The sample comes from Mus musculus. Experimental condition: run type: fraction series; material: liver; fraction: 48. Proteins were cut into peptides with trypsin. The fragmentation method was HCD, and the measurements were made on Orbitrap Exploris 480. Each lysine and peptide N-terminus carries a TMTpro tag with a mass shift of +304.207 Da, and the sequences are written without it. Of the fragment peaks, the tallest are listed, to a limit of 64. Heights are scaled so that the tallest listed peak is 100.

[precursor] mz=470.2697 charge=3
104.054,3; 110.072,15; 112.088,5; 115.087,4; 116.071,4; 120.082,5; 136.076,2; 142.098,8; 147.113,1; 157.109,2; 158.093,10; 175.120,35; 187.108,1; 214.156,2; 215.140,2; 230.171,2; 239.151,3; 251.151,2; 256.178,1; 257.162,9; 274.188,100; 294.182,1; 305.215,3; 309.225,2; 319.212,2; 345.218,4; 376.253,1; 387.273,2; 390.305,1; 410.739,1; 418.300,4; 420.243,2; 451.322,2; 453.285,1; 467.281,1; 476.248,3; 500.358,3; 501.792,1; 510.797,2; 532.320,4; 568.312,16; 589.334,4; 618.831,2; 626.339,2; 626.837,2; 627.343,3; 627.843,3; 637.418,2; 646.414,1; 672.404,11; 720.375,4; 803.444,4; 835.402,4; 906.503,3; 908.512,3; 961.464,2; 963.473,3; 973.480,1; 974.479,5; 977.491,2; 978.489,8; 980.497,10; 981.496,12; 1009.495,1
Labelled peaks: y1 +R 175.120 | y2 +V 274.188 | y4 +SD 476.248 | y5 +L 589.334 | y6 +M 720.375 | y7 +D 835.402 | b1 +L 418.300 | b3^2 +RD 345.218 | b4^2 +M 410.739 | b5^2 +L 467.281 | b6^2 +S 510.797 | b7^2 +D 568.312 | y1-18 157.109 | y1-17 158.093 | y2-18 256.178 | y2-17 257.162 | y8-17 974.479 | b3-17 672.404 | b4-17 803.444 | b6-18^2 501.792 | a1 390.305 | immonium M 104.054 | immonium R-17 112.088 | intact tag 305.215
Sequence: LRDMLSDVR
Confidence: 99%
Chemical formula: C53[13C]7H106N16[15N]2O18S
Precursor mass error: +3.1 ppm
From protein: Epidermal growth factor receptor substrate 15-like 1 (Eps15l1, Q60902)
Order not fixed by the main ion series: none